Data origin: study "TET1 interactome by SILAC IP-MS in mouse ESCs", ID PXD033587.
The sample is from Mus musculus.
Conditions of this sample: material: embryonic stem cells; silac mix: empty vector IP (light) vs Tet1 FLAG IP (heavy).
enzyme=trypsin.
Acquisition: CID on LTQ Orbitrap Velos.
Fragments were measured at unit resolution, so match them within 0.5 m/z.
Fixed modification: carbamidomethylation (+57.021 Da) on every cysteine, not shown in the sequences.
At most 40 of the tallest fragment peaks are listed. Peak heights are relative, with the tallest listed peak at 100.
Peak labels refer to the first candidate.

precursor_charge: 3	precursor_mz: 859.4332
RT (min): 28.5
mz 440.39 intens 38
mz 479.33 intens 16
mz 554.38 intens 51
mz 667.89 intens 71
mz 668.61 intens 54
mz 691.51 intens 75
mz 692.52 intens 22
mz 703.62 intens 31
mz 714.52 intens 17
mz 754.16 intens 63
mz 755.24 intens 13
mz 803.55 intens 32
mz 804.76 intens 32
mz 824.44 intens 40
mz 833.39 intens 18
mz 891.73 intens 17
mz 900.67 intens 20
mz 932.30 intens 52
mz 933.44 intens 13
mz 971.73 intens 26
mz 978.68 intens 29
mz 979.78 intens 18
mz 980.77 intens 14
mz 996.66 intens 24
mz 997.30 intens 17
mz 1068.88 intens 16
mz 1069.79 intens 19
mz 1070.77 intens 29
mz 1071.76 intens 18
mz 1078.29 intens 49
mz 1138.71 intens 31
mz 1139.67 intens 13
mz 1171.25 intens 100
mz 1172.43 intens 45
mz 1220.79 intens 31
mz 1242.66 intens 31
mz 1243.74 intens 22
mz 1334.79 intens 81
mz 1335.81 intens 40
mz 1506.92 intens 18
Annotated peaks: 440.39 [y4], 554.38 [y5 +N], 691.51 [y6 +H], 804.76 [y7 +I], 891.73 [y8 +S], 978.68 [y9 +S], 1138.71 [y10 +C], 1334.79 [y12 +PV], 667.89 [y12^2], 703.62 [y13^2 +A], 1506.92 [y14 +T], 754.16 [y14^2], 803.55 [y15^2 +V], 932.30 [y17^2 +WA], 996.66 [y18^2 +E], 1078.29 [y19^2 +Y], 1171.25 [y20^2 +W], 1220.79 [y21^2 +V], 714.52 [b5], 900.67 [b6 +W], 971.73 [b7 +A], 1070.77 [b8 +V], 1242.66 [b10 +TA], 692.52 [y6 13C], 979.78 [y9 13C], 1071.76 [b8 13C], 1139.67 [y10 13C], 1243.74 [b10 13C], 1335.81 [y12 13C]
Peptide: K(+8.01)VWYEWAVTAPVCSSIHNPTGR(+10.01)
How sure: 0.99
Molecular formula: C104[13C]12H172N26[15N]6O32S; Mass error: +0.7 ppm; Share of listed intensity explained: 80%; Bonds covered: 17 of 21; From protein: Protein arginine N-methyltransferase 5 (Prmt5, Q8CIG8); Residues: 610-631; Protein's organism: Mus musculus; Residues whose order the peaks leave open: P11-V12, P19-R22